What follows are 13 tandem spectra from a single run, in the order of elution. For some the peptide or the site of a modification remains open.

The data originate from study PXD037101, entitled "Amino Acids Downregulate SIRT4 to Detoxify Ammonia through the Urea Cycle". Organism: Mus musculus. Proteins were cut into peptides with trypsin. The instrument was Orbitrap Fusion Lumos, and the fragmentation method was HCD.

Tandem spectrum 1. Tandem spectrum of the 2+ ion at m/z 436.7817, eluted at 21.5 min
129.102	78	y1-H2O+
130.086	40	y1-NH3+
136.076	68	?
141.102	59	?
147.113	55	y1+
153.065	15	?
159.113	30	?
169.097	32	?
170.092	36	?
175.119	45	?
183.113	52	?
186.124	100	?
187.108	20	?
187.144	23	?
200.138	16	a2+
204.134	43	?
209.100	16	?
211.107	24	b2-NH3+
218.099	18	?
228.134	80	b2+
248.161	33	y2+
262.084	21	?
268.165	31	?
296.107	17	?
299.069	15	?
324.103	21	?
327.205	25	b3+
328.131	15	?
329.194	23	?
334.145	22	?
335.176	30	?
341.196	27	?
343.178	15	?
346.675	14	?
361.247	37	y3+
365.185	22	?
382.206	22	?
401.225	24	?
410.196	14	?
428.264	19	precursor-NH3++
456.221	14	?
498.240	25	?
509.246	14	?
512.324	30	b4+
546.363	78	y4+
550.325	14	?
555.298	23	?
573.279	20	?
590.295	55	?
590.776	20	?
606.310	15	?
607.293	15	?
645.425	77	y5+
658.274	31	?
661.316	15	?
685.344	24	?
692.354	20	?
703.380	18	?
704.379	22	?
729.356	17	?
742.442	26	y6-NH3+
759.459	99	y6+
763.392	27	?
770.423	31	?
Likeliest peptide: LNVK[Carbamidomethyl]LTK - 0.90
Formula: C39H73N11O11; Calculated monoisotopic mass: 871.5491 Da; Share of listed intensity explained: 35%; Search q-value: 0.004

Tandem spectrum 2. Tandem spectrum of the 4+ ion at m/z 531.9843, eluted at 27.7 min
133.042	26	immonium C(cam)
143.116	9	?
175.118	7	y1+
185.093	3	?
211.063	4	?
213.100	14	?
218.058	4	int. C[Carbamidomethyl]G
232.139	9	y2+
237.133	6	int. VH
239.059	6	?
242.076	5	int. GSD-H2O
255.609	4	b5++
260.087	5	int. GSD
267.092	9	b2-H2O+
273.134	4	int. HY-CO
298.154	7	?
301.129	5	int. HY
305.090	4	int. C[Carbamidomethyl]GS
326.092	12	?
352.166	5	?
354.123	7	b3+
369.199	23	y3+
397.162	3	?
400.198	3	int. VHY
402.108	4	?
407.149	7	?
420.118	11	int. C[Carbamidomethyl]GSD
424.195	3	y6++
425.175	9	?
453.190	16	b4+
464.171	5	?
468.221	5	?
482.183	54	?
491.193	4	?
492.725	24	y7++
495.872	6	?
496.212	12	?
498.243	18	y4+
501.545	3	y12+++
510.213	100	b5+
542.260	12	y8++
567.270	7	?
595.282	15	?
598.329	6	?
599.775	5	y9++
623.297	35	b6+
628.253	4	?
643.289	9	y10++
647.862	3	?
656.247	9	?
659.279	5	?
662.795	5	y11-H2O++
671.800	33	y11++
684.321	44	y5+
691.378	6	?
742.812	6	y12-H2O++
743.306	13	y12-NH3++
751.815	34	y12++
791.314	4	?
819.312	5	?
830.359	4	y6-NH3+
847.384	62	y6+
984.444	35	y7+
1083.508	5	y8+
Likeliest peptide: M[Oxidation]HS[Dehydrated]VGIC[Carbamidomethyl]GSDVHYWEHGR - 0.70

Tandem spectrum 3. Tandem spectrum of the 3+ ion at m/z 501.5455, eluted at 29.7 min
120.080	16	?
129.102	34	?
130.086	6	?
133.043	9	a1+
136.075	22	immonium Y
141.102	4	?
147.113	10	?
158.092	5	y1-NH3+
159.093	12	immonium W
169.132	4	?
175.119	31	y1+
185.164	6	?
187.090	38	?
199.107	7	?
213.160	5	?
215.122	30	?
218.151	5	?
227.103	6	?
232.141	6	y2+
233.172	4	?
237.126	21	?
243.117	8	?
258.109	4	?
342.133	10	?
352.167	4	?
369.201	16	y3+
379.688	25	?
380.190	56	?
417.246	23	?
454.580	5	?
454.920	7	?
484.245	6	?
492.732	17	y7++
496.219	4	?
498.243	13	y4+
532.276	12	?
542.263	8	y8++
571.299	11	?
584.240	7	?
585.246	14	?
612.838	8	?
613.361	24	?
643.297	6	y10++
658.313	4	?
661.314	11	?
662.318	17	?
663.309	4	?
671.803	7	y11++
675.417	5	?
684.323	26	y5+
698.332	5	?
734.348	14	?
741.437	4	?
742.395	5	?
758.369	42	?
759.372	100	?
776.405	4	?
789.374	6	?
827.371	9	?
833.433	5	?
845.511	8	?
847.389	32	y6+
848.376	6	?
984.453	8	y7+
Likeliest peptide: C[Carbamidomethyl]GSDVHYWEHGR - 0.99
Formula: C64H87N21O20S; Calculated monoisotopic mass: 1501.6157 Da; Share of listed intensity explained: 24%; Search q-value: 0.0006

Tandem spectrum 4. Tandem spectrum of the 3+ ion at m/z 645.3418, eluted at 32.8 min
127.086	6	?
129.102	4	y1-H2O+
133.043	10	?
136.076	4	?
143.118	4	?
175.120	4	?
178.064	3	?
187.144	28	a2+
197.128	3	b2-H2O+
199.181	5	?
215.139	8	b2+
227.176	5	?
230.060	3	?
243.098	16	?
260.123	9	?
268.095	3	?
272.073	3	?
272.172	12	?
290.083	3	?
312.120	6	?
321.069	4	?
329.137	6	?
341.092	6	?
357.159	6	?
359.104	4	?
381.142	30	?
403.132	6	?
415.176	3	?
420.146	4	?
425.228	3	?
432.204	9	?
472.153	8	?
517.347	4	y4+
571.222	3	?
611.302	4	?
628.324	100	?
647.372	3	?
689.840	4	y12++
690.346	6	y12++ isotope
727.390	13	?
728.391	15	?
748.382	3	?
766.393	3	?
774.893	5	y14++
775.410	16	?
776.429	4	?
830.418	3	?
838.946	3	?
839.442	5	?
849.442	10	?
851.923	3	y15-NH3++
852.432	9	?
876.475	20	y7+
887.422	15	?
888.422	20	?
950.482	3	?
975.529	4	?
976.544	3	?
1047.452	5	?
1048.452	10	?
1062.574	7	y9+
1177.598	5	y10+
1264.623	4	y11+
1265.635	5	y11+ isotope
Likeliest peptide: TLK[Carbamyl]GLNSDSVTEETLRK - 0.75

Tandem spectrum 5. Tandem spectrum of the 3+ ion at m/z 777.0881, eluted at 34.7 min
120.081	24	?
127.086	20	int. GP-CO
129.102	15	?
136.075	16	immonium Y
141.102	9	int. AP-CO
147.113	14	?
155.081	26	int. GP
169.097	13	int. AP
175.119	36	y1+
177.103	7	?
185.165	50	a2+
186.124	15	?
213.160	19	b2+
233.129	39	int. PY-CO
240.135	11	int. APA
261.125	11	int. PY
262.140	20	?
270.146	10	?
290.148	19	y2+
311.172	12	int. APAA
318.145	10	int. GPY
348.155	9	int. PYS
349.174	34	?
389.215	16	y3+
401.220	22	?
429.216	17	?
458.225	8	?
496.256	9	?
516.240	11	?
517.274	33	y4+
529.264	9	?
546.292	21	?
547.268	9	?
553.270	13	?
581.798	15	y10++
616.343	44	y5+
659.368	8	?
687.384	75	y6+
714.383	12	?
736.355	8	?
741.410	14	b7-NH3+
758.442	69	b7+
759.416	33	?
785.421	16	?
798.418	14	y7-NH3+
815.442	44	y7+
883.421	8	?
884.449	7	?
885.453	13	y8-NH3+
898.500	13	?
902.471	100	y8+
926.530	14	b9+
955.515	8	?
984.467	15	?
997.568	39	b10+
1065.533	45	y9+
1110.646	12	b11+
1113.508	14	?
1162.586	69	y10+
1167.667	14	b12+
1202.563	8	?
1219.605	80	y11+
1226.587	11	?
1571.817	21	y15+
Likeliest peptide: VISTTK[Carbamidomethyl]APAAIGPYSQAVQVDR - 0.70

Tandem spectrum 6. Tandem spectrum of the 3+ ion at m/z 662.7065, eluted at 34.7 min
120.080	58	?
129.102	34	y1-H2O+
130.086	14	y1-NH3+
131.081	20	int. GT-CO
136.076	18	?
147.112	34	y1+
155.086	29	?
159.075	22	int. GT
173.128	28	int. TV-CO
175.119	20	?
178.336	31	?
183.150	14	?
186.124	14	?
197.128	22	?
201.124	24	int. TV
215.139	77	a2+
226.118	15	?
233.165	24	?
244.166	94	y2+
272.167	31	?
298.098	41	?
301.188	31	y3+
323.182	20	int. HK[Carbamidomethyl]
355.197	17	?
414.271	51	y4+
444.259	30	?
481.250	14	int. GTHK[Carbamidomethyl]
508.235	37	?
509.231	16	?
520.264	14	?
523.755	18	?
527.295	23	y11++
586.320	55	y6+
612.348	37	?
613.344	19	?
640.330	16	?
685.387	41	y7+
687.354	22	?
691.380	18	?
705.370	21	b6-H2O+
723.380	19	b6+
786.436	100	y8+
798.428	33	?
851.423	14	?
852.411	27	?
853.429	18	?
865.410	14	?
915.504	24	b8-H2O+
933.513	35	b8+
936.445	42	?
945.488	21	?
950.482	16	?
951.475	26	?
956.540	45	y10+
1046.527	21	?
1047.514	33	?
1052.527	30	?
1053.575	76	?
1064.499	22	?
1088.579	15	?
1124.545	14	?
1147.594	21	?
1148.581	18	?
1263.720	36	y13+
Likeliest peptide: EIGTHK[Carbamidomethyl]PLPGITVGDIGPK - 0.60; else EIGTH[Carbamidomethyl]KPLPGITVGDIGPK - 0.10

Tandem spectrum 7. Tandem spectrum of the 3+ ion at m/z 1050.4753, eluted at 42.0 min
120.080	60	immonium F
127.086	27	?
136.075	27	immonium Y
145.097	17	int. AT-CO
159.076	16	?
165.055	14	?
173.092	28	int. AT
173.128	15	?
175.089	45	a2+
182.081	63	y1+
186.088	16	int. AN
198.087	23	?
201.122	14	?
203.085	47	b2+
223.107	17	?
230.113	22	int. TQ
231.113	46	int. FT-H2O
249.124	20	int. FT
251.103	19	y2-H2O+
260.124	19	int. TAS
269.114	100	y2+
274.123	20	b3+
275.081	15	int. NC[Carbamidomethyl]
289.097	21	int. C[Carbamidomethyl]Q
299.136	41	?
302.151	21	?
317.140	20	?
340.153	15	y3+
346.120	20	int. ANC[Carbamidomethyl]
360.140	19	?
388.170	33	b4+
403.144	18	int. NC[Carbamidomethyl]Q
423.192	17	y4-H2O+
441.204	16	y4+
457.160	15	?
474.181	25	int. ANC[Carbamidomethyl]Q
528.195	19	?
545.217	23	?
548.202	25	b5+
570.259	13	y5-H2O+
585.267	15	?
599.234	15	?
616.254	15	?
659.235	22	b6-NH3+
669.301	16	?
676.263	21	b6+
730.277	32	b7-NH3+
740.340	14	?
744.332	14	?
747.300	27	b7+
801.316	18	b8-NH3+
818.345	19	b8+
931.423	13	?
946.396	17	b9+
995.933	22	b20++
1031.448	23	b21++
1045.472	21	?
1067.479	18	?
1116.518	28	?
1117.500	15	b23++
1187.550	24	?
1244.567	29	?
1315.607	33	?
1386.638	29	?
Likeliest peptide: AMANC[Carbamidomethyl]QAAQGQYVHTGSSGAAATQSLFTASY - 0.90
Formula: C132H201N39O47S2; Calculated monoisotopic mass: 3148.3978 Da; Share of listed intensity explained: 63%; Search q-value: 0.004

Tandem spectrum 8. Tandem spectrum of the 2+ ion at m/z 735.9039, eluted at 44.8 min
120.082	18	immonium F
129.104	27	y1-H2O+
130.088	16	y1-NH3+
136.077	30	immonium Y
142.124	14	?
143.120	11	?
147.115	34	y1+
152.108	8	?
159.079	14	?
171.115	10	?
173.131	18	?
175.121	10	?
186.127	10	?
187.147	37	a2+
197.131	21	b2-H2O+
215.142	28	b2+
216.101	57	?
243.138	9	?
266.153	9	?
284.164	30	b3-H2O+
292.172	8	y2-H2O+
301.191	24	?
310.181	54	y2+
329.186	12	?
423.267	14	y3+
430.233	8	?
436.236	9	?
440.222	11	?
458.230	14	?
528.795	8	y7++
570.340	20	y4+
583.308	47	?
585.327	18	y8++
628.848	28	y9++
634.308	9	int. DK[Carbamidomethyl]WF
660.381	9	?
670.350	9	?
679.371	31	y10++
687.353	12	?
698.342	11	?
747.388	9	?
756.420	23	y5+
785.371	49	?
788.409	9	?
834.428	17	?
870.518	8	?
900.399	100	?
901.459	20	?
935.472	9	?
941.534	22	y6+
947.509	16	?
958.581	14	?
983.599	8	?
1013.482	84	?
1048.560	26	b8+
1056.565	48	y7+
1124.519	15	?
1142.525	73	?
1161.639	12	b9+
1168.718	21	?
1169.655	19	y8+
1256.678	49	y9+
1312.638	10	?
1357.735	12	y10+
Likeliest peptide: LTSIDK[Carbamidomethyl]WFLYK - 0.75

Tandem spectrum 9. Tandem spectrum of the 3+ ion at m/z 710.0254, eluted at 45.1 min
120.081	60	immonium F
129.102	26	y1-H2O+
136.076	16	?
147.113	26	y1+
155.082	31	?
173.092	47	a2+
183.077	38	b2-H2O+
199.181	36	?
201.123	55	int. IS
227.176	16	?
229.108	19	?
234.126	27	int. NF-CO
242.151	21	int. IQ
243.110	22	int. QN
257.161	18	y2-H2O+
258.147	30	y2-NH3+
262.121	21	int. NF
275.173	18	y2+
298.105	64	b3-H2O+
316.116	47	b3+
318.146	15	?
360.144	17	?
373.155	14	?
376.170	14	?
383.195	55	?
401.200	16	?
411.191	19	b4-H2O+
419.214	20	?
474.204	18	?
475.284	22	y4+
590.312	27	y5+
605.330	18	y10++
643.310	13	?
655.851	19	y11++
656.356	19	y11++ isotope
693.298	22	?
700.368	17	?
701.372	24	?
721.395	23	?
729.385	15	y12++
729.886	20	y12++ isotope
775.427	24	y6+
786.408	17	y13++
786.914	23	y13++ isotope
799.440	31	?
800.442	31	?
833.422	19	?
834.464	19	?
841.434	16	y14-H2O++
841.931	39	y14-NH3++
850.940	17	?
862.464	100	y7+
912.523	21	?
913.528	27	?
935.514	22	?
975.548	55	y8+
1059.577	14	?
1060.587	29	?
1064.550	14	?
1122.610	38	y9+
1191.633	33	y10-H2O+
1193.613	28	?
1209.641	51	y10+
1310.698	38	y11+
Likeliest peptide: EADIQNFTSFISK[Carbamidomethyl]DSIQK - 0.75

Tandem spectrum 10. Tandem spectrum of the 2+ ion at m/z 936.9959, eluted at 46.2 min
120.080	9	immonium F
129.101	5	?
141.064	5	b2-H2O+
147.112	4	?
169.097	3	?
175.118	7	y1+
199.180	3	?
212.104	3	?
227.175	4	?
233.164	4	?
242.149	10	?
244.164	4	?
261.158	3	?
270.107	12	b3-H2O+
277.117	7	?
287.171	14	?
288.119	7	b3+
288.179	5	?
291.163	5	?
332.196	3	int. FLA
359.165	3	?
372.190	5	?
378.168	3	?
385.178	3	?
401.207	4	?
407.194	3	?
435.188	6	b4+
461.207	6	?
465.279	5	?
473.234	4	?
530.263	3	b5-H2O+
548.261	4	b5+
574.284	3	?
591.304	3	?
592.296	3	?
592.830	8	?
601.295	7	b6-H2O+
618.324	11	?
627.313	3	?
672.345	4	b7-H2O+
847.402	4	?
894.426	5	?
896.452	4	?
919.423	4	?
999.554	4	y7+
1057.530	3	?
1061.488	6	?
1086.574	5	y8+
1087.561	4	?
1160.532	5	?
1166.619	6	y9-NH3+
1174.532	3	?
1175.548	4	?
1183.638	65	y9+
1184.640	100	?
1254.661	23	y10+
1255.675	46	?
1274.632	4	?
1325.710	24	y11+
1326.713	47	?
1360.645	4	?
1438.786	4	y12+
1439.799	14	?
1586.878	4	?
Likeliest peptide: GTEFLAAPSSYYK[Carbamidomethyl]LLR - 0.70

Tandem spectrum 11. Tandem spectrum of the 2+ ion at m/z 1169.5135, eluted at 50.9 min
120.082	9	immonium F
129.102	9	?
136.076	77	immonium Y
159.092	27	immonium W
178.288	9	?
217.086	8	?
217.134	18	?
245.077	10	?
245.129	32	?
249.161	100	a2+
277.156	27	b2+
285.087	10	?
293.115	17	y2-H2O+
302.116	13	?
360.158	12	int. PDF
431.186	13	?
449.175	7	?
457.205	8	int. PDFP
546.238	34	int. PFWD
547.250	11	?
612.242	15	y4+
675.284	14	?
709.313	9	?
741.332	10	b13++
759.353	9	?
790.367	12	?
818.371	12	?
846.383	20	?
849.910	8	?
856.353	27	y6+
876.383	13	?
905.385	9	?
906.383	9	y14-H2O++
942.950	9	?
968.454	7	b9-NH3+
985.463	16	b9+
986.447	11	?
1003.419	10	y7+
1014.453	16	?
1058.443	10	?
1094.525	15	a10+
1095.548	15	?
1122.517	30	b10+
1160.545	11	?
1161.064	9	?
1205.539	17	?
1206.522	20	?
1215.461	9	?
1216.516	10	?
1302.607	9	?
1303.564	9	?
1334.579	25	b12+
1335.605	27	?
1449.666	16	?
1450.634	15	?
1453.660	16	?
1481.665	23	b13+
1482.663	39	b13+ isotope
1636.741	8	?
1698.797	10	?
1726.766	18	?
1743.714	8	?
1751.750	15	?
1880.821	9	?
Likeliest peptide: YISGSSFKDHPDFPFWDEY via the M+1 peak - 0.80

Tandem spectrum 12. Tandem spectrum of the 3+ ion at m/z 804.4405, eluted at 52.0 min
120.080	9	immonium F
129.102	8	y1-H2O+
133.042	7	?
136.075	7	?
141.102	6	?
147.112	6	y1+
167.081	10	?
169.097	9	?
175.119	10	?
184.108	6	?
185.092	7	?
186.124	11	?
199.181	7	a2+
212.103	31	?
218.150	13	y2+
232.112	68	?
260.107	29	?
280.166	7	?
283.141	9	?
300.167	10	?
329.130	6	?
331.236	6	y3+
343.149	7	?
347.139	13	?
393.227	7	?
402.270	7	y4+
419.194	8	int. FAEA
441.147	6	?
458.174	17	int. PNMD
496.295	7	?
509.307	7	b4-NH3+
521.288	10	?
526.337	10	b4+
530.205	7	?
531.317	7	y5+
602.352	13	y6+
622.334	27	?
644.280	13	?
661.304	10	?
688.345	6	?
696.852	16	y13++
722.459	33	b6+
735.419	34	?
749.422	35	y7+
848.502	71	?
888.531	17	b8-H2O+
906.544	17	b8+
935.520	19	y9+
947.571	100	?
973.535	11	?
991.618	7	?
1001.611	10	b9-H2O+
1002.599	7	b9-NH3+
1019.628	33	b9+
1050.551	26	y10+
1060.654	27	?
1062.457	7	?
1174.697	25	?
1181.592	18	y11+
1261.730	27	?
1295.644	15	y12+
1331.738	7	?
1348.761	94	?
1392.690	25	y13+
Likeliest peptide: ILNK[Carbamidomethyl]PVPSLPNMDSVFAEAIAK - 0.55; else [Carbamidomethyl]-ILNKPVPSLPNMDSVFAEAIAK - 0.15

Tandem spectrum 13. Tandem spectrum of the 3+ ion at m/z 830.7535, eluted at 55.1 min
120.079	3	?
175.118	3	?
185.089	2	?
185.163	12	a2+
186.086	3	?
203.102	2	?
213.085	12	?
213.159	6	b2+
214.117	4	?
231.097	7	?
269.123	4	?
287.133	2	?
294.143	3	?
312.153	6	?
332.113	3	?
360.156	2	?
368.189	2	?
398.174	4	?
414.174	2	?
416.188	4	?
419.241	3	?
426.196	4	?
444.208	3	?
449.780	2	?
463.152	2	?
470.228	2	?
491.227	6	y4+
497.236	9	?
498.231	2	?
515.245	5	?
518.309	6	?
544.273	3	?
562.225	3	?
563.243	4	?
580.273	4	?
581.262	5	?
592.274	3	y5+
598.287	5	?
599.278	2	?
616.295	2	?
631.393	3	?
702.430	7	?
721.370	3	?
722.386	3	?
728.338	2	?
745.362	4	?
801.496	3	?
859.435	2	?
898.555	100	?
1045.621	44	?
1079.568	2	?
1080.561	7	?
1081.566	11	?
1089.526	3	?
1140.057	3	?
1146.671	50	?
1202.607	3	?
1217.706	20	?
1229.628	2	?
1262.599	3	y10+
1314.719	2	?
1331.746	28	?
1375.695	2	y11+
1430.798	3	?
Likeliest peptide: LVSDEMVVELIEK[Carbamidomethyl]NLETPSC[Carbamidomethyl]K - 0.35